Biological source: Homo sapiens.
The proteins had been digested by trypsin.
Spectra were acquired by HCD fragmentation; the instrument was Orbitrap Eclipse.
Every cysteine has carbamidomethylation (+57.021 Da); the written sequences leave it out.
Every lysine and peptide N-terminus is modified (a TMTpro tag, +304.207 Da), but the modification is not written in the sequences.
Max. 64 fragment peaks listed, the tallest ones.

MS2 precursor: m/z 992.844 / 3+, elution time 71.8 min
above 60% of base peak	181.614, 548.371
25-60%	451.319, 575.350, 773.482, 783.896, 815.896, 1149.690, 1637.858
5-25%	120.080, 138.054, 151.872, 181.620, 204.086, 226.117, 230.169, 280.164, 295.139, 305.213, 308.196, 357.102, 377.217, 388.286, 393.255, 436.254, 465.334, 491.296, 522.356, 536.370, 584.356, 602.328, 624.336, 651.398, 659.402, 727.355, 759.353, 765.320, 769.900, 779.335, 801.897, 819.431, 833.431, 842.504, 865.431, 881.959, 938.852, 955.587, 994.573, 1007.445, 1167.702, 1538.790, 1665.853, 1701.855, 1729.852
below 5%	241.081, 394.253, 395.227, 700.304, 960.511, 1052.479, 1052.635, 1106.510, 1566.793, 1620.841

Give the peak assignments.
451.319 [y1+], 548.371 [y2+], 773.482 [y4+], 624.336 [y8++], 436.254 [b1+], 759.353 [b10++], 815.896 [b11++], 1729.852 [b12+], 865.431 [b12++], 659.402 [y3-NH3+], 842.504 [y5-H3PO4+], 955.587 [y6-H3PO4+], 1052.635 [y7-H3PO4+], 1149.690 [y8-H3PO4+], 575.350 [y8-H3PO4++], 1052.479 [b6-NH3+], 1566.793 [b11-CH4SO+], 1665.853 [b12-CH4SO+], 1701.855 [a12+], 308.196 [internal PPL], 700.304 [internal PPLS[+79.9663]PQ], 305.213 [tag ion]

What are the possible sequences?
MESM[+15.9949]NRPYTSLVPPLS[+79.9663]PQPK [95%]

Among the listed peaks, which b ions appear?
b1, b10, b11 and b12.